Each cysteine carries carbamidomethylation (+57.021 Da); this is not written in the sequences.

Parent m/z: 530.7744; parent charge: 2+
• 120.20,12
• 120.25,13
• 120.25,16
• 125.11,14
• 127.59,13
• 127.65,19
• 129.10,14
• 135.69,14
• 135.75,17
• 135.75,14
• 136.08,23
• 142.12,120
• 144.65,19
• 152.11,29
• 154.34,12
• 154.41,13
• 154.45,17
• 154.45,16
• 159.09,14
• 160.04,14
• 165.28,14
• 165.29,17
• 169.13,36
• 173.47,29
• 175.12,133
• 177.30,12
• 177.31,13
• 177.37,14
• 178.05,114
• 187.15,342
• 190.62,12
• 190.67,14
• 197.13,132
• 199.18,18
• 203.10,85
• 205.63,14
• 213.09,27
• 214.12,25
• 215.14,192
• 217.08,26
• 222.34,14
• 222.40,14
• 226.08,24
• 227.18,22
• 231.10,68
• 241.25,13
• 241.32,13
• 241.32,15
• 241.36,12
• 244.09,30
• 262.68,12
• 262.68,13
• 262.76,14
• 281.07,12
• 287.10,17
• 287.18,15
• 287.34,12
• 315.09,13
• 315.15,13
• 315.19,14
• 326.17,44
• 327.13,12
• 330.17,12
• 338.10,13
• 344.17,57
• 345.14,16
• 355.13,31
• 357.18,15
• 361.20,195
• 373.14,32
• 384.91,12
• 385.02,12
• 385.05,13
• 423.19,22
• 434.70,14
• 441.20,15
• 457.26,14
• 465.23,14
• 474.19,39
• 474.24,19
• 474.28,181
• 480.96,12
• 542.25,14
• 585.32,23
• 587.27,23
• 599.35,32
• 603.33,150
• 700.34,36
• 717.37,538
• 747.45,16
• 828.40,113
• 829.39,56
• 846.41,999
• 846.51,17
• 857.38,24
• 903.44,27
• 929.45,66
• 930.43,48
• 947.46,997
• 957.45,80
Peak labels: 175.12 -> y1 +R, 361.20 -> y2 +W, 474.28 -> y3 +I, 603.33 -> y4 +E, 717.37 -> y5 +N, 846.41 -> y6 +E, 947.46 -> y7 +T, 474.24 -> y7^2, 215.14 -> b2 +IT, 587.27 -> b5 +ENE, 344.17 -> y2-NH3, 457.26 -> y3-NH3, 585.32 -> y4-H2O, 828.40 -> y6-H2O, 829.39 -> y6-NH3, 929.45 -> y7-H2O, 930.43 -> y7-NH3, 465.23 -> y7-H2O^2, 197.13 -> b2-H2O, 326.17 -> b3-H2O, 441.20 -> b4-NH3, 187.15 -> a2, 203.10 -> int(TE-CO), 213.09 -> int(TE-H2O), 226.08 -> int(EN-H2O), 231.10 -> int(TE), 244.09 -> int(EN), 327.13 -> int(TEN-H2O), 345.14 -> int(TEN), 355.13 -> int(ENE-H2O), 357.18 -> int(NEI), 373.14 -> int(ENE), 474.19 -> int(TENE), 159.09 -> imm. W
Plausible peptides:
* ITENEIWR 99%
Modified residues: none; Chemical formula: C47H73N13O15; Calculated monoisotopic mass: 1059.5349 Da; Share of listed intensity explained: 78%; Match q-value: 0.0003; Protein match: Putative cytochrome b6 (qcrB, Q1Q5P0); Protein positions: 11-18; Order taken from the database: none

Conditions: The sample was obtained from Candidatus Kuenenia stuttgartensis. Experimental condition: run type: fraction series; strain: CSTR1; material: cell extract; extract: size exclusion fraction F3 (0.5 mL); fraction: F3. Cleavage enzyme: trypsin. Data were collected with HCD fragmentation on Orbitrap Fusion.